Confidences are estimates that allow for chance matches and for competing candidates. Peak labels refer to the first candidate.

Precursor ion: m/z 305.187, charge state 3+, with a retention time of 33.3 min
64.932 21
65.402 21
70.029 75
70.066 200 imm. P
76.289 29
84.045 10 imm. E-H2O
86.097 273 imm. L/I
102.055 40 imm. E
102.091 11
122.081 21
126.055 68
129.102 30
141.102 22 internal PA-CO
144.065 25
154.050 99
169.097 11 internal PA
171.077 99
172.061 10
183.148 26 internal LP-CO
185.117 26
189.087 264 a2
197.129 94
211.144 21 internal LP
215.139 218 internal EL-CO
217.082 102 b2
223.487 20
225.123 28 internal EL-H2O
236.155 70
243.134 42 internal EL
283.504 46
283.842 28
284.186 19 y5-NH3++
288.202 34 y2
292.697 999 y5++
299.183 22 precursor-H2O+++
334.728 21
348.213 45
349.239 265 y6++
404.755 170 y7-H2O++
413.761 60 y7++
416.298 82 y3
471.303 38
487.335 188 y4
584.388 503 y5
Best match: SELPAKRL
Probability correct: 0.99
Calculated monoisotopic mass: 912.5393 Da; Share of listed intensity explained: 80%; Cleavages seen: 6 of 7; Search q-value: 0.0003; From protein: Cip1-interacting zinc finger protein (CIZ1, Q9ULV3); Position in protein: 255-262; Neutral mass: 912.539 Da

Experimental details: This sample is of Homo sapiens origin. No protease digestion was performed before the peptides were measured. Instrument: Q Exactive (fragmentation by HCD).